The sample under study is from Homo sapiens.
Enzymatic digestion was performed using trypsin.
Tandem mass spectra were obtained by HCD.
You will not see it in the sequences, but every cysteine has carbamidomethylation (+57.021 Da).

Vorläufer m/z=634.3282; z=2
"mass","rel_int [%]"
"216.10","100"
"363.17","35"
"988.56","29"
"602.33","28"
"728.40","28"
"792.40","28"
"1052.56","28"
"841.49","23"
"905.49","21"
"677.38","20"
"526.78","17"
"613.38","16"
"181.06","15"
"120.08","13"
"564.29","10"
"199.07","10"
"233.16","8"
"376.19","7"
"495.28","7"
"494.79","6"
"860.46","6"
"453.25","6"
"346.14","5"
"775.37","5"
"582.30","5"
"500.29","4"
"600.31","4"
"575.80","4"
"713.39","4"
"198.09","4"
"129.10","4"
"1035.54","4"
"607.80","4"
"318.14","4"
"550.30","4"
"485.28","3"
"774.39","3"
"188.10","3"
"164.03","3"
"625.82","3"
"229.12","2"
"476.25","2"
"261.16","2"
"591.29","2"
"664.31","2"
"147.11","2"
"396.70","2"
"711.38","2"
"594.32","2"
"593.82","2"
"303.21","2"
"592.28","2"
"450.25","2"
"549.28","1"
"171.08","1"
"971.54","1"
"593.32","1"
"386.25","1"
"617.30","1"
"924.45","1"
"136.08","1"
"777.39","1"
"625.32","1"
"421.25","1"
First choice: SQFLDLNM[Oxidation]RK
Match probability: 99%
PTMs: oxidation on M8
Calculated mass: 1266.6391 Da
Precursor mass error: +2.2 ppm
Matched intensity: 84%
From protein: Guanine nucleotide-binding protein G(t) subunit alpha-2 (GNAT2, P19087)
Taxon: Homo sapiens
Marked peaks:
* 216.10 = b(2)
* 363.17 = b(3)
* 988.56 = y(8)-CH4SO
* 602.33 = parent-CH4SO^2
* 728.40 = y(6)-CH4SO
* 792.40 = y(6)
* 1052.56 = y(8)
* 841.49 = y(7)-CH4SO
* 905.49 = y(7)
* 677.38 = y(5)
* 526.78 = y(8)^2
* 613.38 = y(5)-CH4SO
* 120.08 = F immonium
* 564.29 = y(4)
* 199.07 = b(2)-NH3
* 233.16 = internal-FL-CO
* 376.19 = internal-FLD
* 453.25 = y(7)^2
* 346.14 = b(3)-NH3
* 775.37 = y(6)-NH3
* 582.30 = y(9)-NH3^2
* 500.29 = y(4)-CH4SO
* 198.09 = b(2)-H2O
* 129.10 = y(1)-H2O
* 774.39 = y(6)-H2O
* 188.10 = a(2)
* 625.82 = parent-NH3^2
* 229.12 = internal-LD
* 476.25 = b(4)
* 261.16 = internal-FL
* 147.11 = y(1)
* 396.70 = y(6)^2
* 303.21 = y(2)
* 450.25 = y(3)
* 386.25 = y(3)-CH4SO
* 625.32 = parent-H2O^2
* 421.25 = y(7)-CH4SO^2